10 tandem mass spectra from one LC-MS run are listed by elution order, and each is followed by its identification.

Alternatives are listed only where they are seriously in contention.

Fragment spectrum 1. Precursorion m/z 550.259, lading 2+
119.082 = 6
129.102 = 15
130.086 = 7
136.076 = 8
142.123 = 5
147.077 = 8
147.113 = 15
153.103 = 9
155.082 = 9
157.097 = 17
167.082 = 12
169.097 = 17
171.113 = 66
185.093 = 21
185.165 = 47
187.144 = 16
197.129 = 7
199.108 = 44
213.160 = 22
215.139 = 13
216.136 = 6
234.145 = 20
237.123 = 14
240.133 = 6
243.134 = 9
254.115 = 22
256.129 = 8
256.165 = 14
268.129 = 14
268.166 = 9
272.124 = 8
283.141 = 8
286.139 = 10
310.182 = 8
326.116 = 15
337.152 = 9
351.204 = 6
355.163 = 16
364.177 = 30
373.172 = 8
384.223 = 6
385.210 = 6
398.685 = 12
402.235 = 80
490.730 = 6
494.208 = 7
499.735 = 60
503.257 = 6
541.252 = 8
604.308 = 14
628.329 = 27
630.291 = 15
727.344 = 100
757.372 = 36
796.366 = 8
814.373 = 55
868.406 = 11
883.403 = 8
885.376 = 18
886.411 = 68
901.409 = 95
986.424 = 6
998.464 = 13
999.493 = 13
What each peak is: 727.344 = y6, 901.409 = y8, 402.235 = y4, 171.113 = a2, 499.735 = y9^2+, 814.373 = y7, 199.108 = b2, 364.177 = y6^2+, 254.115 = PSS-18 internal, 185.093 = PS internal, 234.145 = y2, 169.097 = PA internal, 157.097 = PS-28 internal, 355.163 = b4-18, 630.291 = y5, 326.116 = PC[+125.0477] internal, 147.113 = y1, 129.102 = y1-18, 268.129 = b3-18, 998.464 = y9, 167.082 = PS-18 internal, 398.685 = y7-18^2+, 286.139 = b3, 796.366 = y7-18, 541.252 = p-18^2+, 883.403 = y8-18, 272.124 = PSS internal, 373.172 = b4, 256.129 = PAS internal, 494.208 = PC[+125.0477]PA internal, 130.086 = y1-17, 385.210 = y4-17, 216.136 = y2-18, 490.730 = y9-18^2+, 384.223 = y4-18
Suggested sequence: TPSSPC[+125.0477]PASK (prob. 90%)
From protein: Inner centromere protein (INCENP, Q9NQS7)
Protein positions: 478-487
Protein's organism: Homo sapiens

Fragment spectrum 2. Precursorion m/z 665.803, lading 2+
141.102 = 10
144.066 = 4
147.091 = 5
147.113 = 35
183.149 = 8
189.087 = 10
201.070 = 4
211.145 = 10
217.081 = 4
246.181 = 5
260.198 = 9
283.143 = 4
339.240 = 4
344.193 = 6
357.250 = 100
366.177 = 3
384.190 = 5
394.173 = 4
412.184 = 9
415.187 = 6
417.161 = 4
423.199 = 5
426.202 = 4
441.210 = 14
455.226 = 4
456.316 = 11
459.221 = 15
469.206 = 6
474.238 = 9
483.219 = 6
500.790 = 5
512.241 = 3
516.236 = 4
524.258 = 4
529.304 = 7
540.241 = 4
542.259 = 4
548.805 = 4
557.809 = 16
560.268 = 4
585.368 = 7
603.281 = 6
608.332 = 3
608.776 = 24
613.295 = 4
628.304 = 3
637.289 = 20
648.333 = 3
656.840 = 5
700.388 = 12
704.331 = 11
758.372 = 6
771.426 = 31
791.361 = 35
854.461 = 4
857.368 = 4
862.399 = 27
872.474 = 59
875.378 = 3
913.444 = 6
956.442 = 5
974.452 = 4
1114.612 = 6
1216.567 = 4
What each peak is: 147.113 = y1, 791.361 = y6, 862.399 = y7, 441.210 = a3, 704.331 = y5, 474.238 = y3, 469.206 = b3, 603.281 = y4, 246.181 = y2, 540.241 = b4, 857.368 = b7
Suggested sequence: [-17.0265]-QDK[+114.0429]ASTEC[+125.0477]VK (prob. 90%)
From protein: Serine protease FAM111A (FAM111A, Q96PZ2)
Protein positions: 174-183
Protein's organism: Homo sapiens

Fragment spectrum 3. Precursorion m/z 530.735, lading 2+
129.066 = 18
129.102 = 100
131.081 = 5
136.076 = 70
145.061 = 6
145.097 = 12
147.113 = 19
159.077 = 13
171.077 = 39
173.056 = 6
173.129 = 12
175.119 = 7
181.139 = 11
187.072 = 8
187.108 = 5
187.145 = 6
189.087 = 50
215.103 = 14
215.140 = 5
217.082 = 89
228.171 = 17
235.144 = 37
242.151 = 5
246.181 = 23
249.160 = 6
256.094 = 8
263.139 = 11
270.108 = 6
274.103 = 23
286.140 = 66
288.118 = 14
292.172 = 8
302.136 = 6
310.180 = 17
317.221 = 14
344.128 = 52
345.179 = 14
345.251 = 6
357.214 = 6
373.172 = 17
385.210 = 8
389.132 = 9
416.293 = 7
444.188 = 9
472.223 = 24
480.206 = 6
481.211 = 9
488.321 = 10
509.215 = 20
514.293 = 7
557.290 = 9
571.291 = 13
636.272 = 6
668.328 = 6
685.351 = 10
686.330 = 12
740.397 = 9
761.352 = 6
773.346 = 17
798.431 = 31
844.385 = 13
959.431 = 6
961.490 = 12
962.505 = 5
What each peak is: 217.082 = b2, 344.128 = y2, 189.087 = a2, 472.223 = y3, 274.103 = DAS internal, 373.172 = ASDV internal, 773.346 = y6, 288.118 = b3, 844.385 = y7, 571.291 = y4, 686.330 = y5, 389.132 = DASD internal, 256.094 = DAS-18 internal, 270.108 = b3-18, 302.136 = SDV internal, 959.431 = y8, 480.206 = y8^2+
Suggested sequence: TDASDVKPC[+125.0477] (prob. 90%)
From protein: Beta-2-glycoprotein 1 (APOH, P02749)
Protein positions: 337-345
Protein's organism: Homo sapiens

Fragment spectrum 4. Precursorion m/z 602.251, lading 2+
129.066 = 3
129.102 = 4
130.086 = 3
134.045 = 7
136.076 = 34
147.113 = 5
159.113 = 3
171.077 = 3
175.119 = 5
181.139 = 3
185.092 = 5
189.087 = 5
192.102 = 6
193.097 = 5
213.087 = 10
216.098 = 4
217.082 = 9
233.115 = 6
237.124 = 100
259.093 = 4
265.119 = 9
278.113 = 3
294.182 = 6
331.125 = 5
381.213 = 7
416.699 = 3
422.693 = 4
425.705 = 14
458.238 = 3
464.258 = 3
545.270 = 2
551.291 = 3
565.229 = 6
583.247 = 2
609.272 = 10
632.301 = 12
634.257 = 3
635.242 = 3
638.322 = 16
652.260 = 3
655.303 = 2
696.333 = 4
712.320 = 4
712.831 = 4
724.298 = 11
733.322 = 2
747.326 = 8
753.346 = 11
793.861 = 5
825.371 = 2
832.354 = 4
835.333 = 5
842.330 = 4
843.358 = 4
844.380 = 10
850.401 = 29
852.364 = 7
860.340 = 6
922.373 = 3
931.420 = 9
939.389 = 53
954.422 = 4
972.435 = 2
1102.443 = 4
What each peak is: 237.124 = a2, 939.389 = y7, 136.076 = immonium Y, 724.298 = y5, 609.272 = y4, 265.119 = b2, 852.364 = y6, 381.213 = y3, 294.182 = y2, 147.113 = y1, 835.333 = y6-17, 331.125 = SQD internal, 216.098 = SQ internal, 129.102 = y1-18, 1102.443 = y8, 130.086 = y1-17, 922.373 = y7-17
Suggested sequence: TYSQDC[+125.0477]SFK (prob. 90%)
From protein: Protein polybromo-1 (PBRM1, Q86U86)
Protein positions: 946-954
Protein's organism: Homo sapiens

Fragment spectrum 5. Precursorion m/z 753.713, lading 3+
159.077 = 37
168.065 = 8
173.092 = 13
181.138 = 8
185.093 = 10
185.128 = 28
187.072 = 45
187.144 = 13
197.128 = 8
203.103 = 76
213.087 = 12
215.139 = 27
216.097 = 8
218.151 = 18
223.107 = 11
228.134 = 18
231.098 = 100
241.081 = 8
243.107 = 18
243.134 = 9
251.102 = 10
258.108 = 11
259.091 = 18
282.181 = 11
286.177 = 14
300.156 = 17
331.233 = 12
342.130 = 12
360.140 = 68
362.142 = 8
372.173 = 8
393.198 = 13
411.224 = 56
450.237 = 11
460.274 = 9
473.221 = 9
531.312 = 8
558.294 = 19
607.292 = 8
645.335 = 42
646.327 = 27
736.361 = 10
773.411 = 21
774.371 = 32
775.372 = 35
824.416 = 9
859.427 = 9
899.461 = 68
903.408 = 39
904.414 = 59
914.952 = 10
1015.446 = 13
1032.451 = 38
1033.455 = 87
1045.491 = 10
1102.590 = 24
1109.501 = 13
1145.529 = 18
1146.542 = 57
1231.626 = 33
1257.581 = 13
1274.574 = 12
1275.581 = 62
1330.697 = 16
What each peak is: 187.072 = b2, 159.077 = a2, 1231.626 = y10, 1102.590 = y9, 773.411 = y7, 218.151 = y2, 300.156 = b3, 1330.697 = y11, 331.233 = y3, 914.952 = y16-17^2+, 859.427 = y15^2+, 460.274 = y4, 531.312 = y5
Suggested sequence: DALNQATSQVESK(+114.04)QNAELAK (prob. 99%)
Bond coverage: 11 of 19
From protein: Ribosome-binding protein 1 (RRBP1, Q9P2E9)
Protein positions: 807-826
Protein's organism: Homo sapiens

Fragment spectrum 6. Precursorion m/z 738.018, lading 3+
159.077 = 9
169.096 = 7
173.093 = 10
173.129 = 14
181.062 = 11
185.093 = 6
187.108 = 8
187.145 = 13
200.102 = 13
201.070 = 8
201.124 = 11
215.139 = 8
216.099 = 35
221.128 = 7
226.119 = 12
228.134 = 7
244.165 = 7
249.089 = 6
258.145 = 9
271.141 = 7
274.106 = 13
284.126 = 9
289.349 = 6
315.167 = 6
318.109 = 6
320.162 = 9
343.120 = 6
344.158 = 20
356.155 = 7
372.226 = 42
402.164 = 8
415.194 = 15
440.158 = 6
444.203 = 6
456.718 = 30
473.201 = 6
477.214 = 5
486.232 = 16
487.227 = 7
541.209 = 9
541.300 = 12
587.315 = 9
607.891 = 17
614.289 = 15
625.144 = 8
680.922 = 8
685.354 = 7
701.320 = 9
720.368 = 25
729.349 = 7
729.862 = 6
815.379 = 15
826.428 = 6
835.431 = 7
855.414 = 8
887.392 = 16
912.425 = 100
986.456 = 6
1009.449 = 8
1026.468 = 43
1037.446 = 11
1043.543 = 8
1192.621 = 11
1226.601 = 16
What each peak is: 912.425 = y7, 1026.468 = y8, 372.226 = y3, 216.099 = b2, 456.718 = y7^2+, 344.158 = b3, 887.392 = b9, 1226.601 = y10, 486.232 = b5, 614.289 = b6, 815.379 = y6, 415.194 = b4, 173.129 = SL-28 internal, 274.106 = SAD internal, 200.102 = QA internal, 226.119 = PQ internal, 201.124 = SL internal, 587.315 = y5, 159.077 = SA internal, 701.320 = b7, 541.209 = PC[+125.0477]NT internal, 258.145 = y2-17, 187.108 = VS internal, 402.164 = QSAD internal, 1009.449 = y8-17, 271.141 = QAA internal, 169.096 = VS-18 internal, 228.134 = y4-18^2+, 986.456 = b10, 315.167 = SLN internal, 440.158 = NPC[+125.0477] internal
Suggested sequence: SQQAAQSADVSLNPC[+125.0477]NTPQK (prob. 90%)
From protein: Centromere protein F (CENPF, P49454)
Protein positions: 128-147
Protein's organism: Homo sapiens

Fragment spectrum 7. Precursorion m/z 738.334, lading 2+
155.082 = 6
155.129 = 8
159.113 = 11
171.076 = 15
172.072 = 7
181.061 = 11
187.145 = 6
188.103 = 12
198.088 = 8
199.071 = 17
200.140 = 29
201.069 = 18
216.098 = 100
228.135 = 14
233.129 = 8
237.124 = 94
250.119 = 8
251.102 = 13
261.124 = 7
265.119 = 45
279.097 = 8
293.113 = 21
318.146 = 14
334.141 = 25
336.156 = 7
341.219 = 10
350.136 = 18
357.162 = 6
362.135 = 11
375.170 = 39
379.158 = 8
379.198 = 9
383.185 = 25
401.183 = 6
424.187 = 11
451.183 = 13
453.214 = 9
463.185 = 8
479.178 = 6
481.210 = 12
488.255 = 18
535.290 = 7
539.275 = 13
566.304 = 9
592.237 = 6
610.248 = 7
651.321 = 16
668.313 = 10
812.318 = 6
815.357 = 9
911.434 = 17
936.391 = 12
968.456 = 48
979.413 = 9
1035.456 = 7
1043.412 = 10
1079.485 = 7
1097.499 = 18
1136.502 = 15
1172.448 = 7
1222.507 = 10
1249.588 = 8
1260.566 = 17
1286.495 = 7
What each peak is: 216.098 = b2, 968.456 = y7, 375.170 = y2, 1097.499 = y8, 350.136 = YEG internal, 488.255 = y3, 199.071 = b2-17, 911.434 = y6, 1260.566 = y9, 651.321 = y4, 318.146 = GPY internal, 188.103 = a2, 481.210 = GPYY internal, 424.187 = PYY internal, 362.135 = b3-17, 379.158 = b3, 198.088 = b2-18, 1079.485 = y8-18, 357.162 = y2-18
Suggested sequence: TNYEGPYYIC[+125.0477]K (prob. 90%)
From protein: Zinc finger CCCH domain-containing protein 7A (ZC3H7A, Q8IWR0)
Protein positions: 497-507
Protein's organism: Homo sapiens

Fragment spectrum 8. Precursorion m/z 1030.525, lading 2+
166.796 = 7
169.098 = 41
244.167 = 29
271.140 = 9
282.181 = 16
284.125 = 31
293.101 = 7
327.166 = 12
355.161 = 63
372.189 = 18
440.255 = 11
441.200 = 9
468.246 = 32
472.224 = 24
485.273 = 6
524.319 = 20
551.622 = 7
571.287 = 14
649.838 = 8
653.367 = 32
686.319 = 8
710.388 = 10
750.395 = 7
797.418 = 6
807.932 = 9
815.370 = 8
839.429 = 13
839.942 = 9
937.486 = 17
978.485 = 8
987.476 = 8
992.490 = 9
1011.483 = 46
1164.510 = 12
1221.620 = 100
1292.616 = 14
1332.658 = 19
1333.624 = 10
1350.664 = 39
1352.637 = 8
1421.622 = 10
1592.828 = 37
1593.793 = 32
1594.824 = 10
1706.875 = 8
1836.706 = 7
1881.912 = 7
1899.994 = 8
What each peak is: 1221.620 = y10, 355.161 = b4, 1011.483 = y8, 169.098 = PA internal, 1350.664 = y11, 468.246 = b5, 653.367 = PAIK[+114.0429]E internal, 284.125 = b3, 244.167 = y2, 472.224 = y3, 524.319 = PAIK[+114.0429] internal, 1332.658 = y11-18, 372.189 = K[+114.0429]E internal, 937.486 = y15^2+, 282.181 = PAI internal, 571.287 = y4, 839.429 = b7, 327.166 = a4, 710.388 = b6, 441.200 = PVED internal, 815.370 = y6, 686.319 = y5, 485.273 = IK[+114.0429]E internal
Suggested sequence: ADPAIK[+114.0429]EPLPVEDVC[+125.0477]PK (prob. 90%)
From protein: A-kinase anchor protein 1, mitochondrial (AKAP1, Q92667)
Protein positions: 50-66
Protein's organism: Homo sapiens

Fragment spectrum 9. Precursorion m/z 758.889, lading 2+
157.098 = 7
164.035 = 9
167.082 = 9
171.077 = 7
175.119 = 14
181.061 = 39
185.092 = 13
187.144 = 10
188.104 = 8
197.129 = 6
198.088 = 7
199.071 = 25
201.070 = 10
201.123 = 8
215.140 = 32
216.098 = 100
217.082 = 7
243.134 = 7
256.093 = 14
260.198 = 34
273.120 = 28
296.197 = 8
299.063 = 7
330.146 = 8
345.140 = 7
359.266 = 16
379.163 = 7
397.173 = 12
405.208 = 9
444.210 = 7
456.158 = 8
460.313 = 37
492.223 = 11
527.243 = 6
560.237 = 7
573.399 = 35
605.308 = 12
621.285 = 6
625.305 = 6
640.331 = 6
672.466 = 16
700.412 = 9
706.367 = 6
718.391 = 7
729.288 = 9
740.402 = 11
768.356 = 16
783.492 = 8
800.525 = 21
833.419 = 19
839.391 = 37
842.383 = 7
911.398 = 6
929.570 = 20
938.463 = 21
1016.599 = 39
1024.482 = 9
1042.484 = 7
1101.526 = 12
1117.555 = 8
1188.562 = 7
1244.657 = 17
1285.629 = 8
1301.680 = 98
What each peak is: 216.098 = b2, 1301.680 = y11, 1016.599 = y9, 460.313 = y4, 573.399 = y5, 260.198 = y2, 215.140 = LT internal, 273.120 = b3, 199.071 = b2-17, 800.525 = y7, 929.570 = y8, 1244.657 = y10, 672.466 = y6, 359.266 = y3, 256.093 = b3-17, 187.144 = LT-28 internal, 783.492 = y7-17, 201.123 = TV internal, 188.104 = a2, 444.210 = SEQV internal, 217.082 = SE internal, 198.088 = b2-18, 345.140 = SEQ internal, 197.129 = LT-18 internal, 706.367 = y12-18^2+
Suggested sequence: SQGC[+125.0477]SEQVLTVLK (prob. 90%)
From protein: DNA-dependent protein kinase catalytic subunit (PRKDC, P78527)
Protein positions: 3290-3302
Protein's organism: Homo sapiens

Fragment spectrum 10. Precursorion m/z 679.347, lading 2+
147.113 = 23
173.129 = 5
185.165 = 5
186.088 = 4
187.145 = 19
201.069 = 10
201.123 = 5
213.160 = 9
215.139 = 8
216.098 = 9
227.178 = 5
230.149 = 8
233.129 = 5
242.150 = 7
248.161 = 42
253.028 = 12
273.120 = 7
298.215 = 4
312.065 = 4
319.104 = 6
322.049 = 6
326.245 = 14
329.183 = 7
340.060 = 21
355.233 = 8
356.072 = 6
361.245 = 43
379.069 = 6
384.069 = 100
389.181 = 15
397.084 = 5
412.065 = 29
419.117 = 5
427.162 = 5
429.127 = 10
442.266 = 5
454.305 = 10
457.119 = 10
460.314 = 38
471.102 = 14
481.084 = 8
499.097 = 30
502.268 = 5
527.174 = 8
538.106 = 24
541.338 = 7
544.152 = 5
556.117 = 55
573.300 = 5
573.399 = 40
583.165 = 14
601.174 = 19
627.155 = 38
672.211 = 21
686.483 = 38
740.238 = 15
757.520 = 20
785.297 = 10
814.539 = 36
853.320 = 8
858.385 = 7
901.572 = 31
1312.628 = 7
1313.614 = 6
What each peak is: 361.245 = y3, 248.161 = y2, 573.399 = y5, 460.314 = y4, 686.483 = y6, 814.539 = y8, 901.572 = y9, 147.113 = y1, 672.211 = b5, 757.520 = y7, 601.174 = b4, 187.145 = LT-28 internal, 583.165 = b4-18, 326.245 = IIV internal, 457.119 = b2, 429.127 = a2, 785.297 = b6, 201.069 = a1, 216.098 = SGA internal, 213.160 = IV internal, 230.149 = y2-18, 215.139 = LT internal, 355.233 = GAII internal, 242.150 = GAI internal, 329.183 = SGAI internal, 227.178 = II internal, 544.152 = b3, 185.165 = IV-28 internal, 298.215 = AII internal
Suggested sequence: C[+125.0477]C[+125.0477]SGAIIVLTK (prob. 90%)
From protein: Pyruvate kinase PKM (PKM, P14618)
Protein positions: 423-433
Protein's organism: Homo sapiens

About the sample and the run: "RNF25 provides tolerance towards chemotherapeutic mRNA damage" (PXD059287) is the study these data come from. The material is from Homo sapiens. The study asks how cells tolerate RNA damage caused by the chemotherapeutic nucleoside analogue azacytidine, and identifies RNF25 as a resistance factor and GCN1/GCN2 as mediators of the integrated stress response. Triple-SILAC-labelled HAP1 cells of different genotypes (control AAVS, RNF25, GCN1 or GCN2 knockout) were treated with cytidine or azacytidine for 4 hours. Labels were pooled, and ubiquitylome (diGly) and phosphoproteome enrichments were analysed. Sample details: strain: HAP1; material: cells; dose: 5 µM; time: 4 hours; extract: diGly (ubiquitin remnant) peptide enrichment. enzyme=trypsin. These are HCD spectra acquired on Q Exactive Plus.